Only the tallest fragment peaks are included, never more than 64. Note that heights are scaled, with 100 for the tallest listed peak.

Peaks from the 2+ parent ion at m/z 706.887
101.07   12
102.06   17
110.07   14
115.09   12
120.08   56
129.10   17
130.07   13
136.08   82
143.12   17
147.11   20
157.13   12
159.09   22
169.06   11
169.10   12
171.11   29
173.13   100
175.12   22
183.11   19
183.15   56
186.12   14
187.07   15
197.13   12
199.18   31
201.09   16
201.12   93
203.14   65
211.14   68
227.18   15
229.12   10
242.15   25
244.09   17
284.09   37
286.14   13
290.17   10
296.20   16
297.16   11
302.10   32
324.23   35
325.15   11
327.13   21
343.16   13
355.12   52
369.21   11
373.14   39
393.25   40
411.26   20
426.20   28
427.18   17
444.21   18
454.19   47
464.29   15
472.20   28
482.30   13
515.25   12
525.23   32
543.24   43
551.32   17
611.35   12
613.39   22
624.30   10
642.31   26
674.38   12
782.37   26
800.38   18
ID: EGDAVAVGTPLLSLA
Confidence in the match: 99%
Modifications: none
Chemical formula: C62H105N15O22
Theoretical neutral mass: 1411.7559 Da
Bonds covered: 9 of 14
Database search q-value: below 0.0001
Species: Aliivibrio salmonicida
Precursor neutral mass: 1411.759 Da
Order not fixed by the main ion series: E1-G2, G8-T9, P10-L12, L14-A15
Assignments: 203.14 y2+, 355.12 b4-H2O+, 454.19 b5-H2O+, 543.24 b6+, 373.14 b4+, 284.09 b3-H2O+, 324.23 internal PLL, 525.23 b6-H2O+, 302.10 b3+, 472.20 b5+, 642.31 b7+, 782.37 b9-H2O+, 242.15 internal AVA, 613.39 y6+, 411.26 internal PLLS, 800.38 b9+, 444.21 a5+, 244.09 internal GDA, 102.06 a1+, 187.07 b2+, 343.16 internal GDAV, 286.14 internal DAV, 515.25 a6+, 369.21 internal GTPL, 169.06 b2-H2O+, 290.17 y3+, 624.30 b7-H2O+

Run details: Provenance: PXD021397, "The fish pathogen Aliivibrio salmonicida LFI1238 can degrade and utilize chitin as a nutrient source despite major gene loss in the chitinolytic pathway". Material from Aliivibrio salmonicida LFI1238 was analysed. The sample: strain: LFI1238; medium: minimal medium with 1% beta-chitin as sole carbon source; time: mid-exponential phase. Cleavage enzyme: trypsin. Recorded with HCD fragmentation (instrument: Q Exactive).